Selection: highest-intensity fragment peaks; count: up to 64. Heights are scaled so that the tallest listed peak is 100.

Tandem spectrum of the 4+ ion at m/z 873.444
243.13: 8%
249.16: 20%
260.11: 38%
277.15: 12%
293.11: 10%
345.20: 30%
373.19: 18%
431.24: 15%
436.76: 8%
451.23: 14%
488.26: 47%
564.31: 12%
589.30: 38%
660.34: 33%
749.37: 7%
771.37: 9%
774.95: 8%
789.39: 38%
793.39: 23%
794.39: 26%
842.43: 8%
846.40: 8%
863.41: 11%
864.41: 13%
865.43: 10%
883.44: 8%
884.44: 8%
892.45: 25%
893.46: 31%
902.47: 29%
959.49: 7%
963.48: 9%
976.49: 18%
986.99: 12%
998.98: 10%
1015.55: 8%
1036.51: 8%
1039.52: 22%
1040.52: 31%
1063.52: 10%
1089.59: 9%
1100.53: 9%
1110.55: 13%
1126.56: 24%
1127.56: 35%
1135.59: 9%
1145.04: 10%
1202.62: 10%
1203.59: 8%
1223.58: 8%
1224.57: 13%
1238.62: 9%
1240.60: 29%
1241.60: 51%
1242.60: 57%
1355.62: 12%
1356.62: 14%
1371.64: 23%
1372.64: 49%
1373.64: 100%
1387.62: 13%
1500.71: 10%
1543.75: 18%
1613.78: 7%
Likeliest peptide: IYEETLNILLYEAQDGRGPDNALLEATGGAAGR
Est. probability: 0.99
Close rivals: none
Calculated monoisotopic mass: 3489.7376 Da | Explained intensity: 30% | Organism: Mus musculus
Identified fragments: a2 249.16, b2 277.15, y5 431.24, y6 488.26, y7 589.30, y8 660.34, b6 749.37, y9-H2O 771.37, y9 789.39, b7-NH3 846.40, b7 863.41, y10 902.47, y20 2+ 963.48, b8 976.49, y21 2+ 998.98, y11 1015.55, y22 2+ 1063.52, b9 1089.59, y32 3+ 1126.56, y23 2+ 1145.04, b22 2+ 1238.62

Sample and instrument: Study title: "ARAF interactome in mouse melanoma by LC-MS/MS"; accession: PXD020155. The sample originates from Mus musculus. Recorded for this sample: strain: NRAS-mutated mouse melanoma cells; material: cultured melanoma cells; medium: HAM F-12 with 10% fetal bovine serum; extract: anti-ARAF immunoprecipitation, on-bead tryptic digest. Digestion of the proteins employed trypsin. Fragment spectra were generated by HCD and measured on Q Exactive HF-X.